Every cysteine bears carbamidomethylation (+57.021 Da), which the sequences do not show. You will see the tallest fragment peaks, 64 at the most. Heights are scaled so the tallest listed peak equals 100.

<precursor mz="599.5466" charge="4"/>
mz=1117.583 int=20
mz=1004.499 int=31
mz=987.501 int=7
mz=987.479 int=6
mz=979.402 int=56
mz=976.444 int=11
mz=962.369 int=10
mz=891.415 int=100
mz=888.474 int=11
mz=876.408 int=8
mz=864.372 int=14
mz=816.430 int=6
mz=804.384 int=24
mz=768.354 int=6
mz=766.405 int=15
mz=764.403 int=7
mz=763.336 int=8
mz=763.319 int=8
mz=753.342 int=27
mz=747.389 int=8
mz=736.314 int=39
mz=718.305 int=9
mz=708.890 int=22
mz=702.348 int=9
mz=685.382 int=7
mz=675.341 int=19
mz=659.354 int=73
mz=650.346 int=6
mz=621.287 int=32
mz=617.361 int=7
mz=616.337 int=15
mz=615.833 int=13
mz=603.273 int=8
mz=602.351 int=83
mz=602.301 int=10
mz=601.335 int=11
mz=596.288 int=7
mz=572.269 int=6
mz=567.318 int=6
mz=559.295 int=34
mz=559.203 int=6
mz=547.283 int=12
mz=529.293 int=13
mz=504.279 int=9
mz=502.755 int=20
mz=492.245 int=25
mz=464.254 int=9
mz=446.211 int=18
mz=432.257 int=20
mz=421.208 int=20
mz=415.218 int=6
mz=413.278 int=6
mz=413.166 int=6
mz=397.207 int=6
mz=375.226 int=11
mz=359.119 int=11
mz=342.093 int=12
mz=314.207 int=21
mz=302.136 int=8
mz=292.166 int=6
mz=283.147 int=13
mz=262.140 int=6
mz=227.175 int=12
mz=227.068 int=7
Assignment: KYEAEDQDVSLLLSEQDREK (prob. 99%)
Modified residues: none
Formula: C101H163N27O40
Monoisotopic mass: 2394.1551 Da
Share of listed intensity explained: 68%
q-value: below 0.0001
Precursor neutral mass: 2394.157 Da
Fragment annotation: 432.257 y3 | 547.283 y4 | 675.341 y5 | 804.384 y6 | 891.415 y7 | 446.211 y7++ | 1004.499 y8 | 502.755 y8++ | 1117.583 y9 | 559.295 y9++ | 615.833 y10++ | 659.354 y11++ | 708.890 y12++ | 766.405 y13++ | 292.166 b2 | 421.208 b3 | 492.245 b4 | 621.287 b5 | 736.314 b6 | 864.372 b7 | 979.402 b8 | 987.479 y8-NH3 | 650.346 y11-H2O++ | 603.273 b5-H2O | 718.305 b6-H2O | 962.369 b8-NH3 | 227.175 LL internal | 302.136 DVS internal | 314.207 SLL internal | 359.119 DQD internal | 413.278 VSLL internal | 415.218 DVSL internal | 616.337 y10++ isotope

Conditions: The sample derives from Arabidopsis thaliana. The proteins had been digested by trypsin. The measurements were made on maXis.